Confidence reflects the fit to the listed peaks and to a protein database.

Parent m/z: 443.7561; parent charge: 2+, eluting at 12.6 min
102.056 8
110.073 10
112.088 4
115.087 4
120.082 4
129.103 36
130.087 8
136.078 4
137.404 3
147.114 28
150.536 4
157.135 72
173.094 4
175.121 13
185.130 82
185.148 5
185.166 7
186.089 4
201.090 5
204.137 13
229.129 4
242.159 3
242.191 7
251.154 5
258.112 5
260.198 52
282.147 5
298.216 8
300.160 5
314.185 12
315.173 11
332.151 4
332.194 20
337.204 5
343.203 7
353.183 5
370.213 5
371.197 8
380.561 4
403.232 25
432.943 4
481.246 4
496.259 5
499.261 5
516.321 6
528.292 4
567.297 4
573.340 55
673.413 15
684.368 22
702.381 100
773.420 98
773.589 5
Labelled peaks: 147.114 (y1 +K), 204.137 (y2 +G), 332.194 (y3 +Q), 403.232 (y4 +A), 516.321 (y5 +L), 573.340 (y6 +G), 702.381 (y7 +E), 773.420 (y8 +A), 185.130 (b2 +IA), 371.197 (b4 +EG), 129.103 (y1-18), 130.087 (y1-17), 314.185 (y3-18), 315.173 (y3-17), 684.368 (y7-18), 353.183 (b4-18), 157.135 (a2), 173.094 (internal-AE-28), 186.089 (internal-QG), 201.090 (internal-AE), 258.112 (internal-AEG), 370.213 (internal-GLAQ), 102.056 (imm. E)
Peptide: IAEGLAQGK [99%]
Mods: none | Chemical formula: C38H67N11O13 | Calculated mass: 885.4920 Da | Precursor mass error: +6.4 ppm | Share of listed intensity explained: 75% | Cleavages seen: 8 of 8 | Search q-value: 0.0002

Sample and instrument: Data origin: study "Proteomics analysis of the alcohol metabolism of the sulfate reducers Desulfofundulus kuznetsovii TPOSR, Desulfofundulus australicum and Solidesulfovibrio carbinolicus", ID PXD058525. The proteins had been digested by trypsin. Acquisition: HCD on Orbitrap Exploris 480.